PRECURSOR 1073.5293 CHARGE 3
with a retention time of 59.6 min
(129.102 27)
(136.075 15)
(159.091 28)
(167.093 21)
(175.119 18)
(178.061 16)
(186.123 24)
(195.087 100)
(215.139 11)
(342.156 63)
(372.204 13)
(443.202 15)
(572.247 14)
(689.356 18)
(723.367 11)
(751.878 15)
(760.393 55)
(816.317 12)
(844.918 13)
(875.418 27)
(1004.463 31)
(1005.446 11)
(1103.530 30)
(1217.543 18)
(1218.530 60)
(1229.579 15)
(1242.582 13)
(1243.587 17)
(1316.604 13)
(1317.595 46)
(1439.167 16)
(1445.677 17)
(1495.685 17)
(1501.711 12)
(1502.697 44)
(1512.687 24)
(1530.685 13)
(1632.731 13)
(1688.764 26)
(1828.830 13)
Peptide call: GHFTEEDKATITSLWGKVN[+0.9840]VEDAGGETLGR (0.98)
Theoretical neutral mass: 3217.5528 Da | Precursor mass error: +4.1 ppm | Explained intensity: 55% | Backbone bonds with an ion: 15 of 29 | Precursor neutral mass: 3217.566 Da
Ion assignments:
195.087 b2
342.156 b3
760.393 y8
1004.463 y10
1103.530 y11
159.091 immonium W
875.418 y9
186.123 internal-GK
167.093 a2
175.119 y1
689.356 y7
443.202 b4
1229.579 b11
751.878 y15++
572.247 b5
844.918 y16++
372.204 internal-WGK
816.317 b7
723.367 y14++
215.139 internal-TI

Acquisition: The analysed material came from Homo sapiens. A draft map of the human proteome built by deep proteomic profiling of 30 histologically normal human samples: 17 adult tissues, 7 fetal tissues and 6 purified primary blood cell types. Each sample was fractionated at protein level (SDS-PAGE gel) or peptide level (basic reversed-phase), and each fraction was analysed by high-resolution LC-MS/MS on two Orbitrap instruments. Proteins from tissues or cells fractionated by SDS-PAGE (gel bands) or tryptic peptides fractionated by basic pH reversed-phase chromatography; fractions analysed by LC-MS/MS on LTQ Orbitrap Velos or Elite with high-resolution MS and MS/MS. Sample details: clinical group: histologically normal; time: fetal; material: liver; extract: basic reversed-phase peptide fractionation; method: basic reversed-phase fractionation, LTQ Orbitrap Elite; fraction: 15. enzyme=trypsin. Peptides were fragmented with HCD.